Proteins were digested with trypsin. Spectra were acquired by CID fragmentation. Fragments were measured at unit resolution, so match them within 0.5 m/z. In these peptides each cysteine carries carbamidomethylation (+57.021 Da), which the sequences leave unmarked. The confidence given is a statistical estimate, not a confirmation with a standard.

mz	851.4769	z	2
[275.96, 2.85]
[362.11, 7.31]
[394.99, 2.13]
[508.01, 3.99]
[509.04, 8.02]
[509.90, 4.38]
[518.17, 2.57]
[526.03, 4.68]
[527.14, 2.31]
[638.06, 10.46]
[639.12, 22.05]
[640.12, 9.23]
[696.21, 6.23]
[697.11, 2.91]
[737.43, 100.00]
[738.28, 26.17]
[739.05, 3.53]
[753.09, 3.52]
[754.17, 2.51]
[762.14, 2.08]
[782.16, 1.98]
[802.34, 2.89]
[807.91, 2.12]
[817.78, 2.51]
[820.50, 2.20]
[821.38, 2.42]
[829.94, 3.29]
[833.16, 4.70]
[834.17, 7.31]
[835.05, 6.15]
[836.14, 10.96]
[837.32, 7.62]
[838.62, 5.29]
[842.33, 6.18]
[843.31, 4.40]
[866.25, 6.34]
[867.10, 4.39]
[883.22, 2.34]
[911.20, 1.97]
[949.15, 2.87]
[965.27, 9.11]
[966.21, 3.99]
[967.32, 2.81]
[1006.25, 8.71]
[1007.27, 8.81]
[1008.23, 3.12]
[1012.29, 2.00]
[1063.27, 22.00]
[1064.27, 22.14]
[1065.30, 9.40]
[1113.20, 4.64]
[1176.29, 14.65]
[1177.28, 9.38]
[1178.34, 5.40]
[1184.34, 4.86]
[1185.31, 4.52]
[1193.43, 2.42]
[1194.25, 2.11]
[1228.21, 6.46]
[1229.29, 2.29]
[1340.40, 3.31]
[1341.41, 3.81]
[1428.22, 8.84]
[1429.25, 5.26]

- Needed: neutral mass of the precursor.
  By the relation M = (m/z − 1.00728) × 2, M is 1700.939 Da.

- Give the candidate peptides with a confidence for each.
  IDPSILGGLVVEFSQK (confident)

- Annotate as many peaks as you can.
  362.11: y(3), 394.99: b(4)-H2O, 508.01: b(5)-H2O, 509.04: y(4), 526.03: b(5), 638.06: y(5), 639.12: b(6), 640.12: b(6) isotope, 696.21: b(7), 697.11: b(7) isotope, 737.43: y(14)^2+ or y(6), 753.09: b(8), 836.14: y(7), 837.32: y(7) isotope, 842.33: parent-H2O^2+, 866.25: b(9), 867.10: b(9) isotope, 949.15: y(8), 965.27: b(10), 966.21: b(10) isotope, 1006.25: y(9), 1063.27: y(10), 1064.27: b(11), 1065.30: b(11) isotope, 1176.29: y(11), 1177.28: y(11) isotope, 1193.43: b(12), 1194.25: b(12) isotope, 1340.40: b(13)

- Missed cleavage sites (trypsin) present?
  No missed cleavages.

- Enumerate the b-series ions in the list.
  b5, b6, b7, b8, b9, b10, b11, b12 and b13.

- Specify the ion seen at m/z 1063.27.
  The peak at m/z 1063.27 comes from y(10), that is, the last 10 residues (GGLVVEFSQK), charge 1+.